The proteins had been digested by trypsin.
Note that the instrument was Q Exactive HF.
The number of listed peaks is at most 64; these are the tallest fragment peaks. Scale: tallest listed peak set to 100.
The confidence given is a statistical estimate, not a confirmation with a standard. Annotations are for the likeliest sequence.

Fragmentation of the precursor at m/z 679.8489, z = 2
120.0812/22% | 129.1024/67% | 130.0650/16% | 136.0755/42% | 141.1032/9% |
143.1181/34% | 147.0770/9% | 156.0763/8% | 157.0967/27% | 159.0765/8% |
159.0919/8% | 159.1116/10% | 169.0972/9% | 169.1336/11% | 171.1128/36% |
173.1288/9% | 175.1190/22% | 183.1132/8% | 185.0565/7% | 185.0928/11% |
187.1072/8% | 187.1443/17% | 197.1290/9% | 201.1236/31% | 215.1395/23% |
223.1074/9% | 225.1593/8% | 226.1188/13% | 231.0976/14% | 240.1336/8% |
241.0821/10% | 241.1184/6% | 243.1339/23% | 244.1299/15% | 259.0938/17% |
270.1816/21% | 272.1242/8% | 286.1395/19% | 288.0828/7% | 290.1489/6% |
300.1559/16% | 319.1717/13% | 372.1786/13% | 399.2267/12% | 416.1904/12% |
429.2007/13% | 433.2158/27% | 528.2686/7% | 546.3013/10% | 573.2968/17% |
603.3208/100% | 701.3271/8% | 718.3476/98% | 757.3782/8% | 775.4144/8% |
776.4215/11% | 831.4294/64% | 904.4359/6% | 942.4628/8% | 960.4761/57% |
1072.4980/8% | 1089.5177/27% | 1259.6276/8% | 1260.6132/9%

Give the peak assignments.
175.1190 → y_1 +R
319.1717 → y_3 +SG
433.2158 → y_4 +N
546.3013 → y_5 +L
603.3208 → y_6 +G
718.3476 → y_7 +D
831.4294 → y_8 +I
960.4761 → y_9 +E
1089.5177 → y_10 +E
1259.6276 → y_12 +GL
157.0967 → b_2 +VG
270.1816 → b_3 +L
399.2267 → b_4 +E
528.2686 → b_5 +E
416.1904 → y_4-NH3
701.3271 → y_7-NH3
942.4628 → y_9-H2O
1072.4980 → y_10-NH3
129.1024 → a_2
143.1181 → GL-CO internal
171.1128 → GL internal
215.1395 → LE-CO internal
231.0976 → EE-CO internal
241.0821 → EE-H2O internal
243.1339 → LE internal
259.0938 → EE internal
286.1395 → IDG internal
300.1559 → GLE internal
372.1786 → LEE internal
429.2007 → GLEE internal

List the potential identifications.
VGLEEIDGLNSGR - 0.99

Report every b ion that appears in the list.
b2, b3, b4 and b5.

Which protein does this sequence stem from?
Versicolorin B synthase (ALT_1948, A0AAN4T8F1, Aspergillus lentulus), residues 230 to 242; it is shared, with other genes numbering 4.

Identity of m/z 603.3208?
m/z 603.3208 is y_6: the last 6 residues (GLNSGR), charge 1+.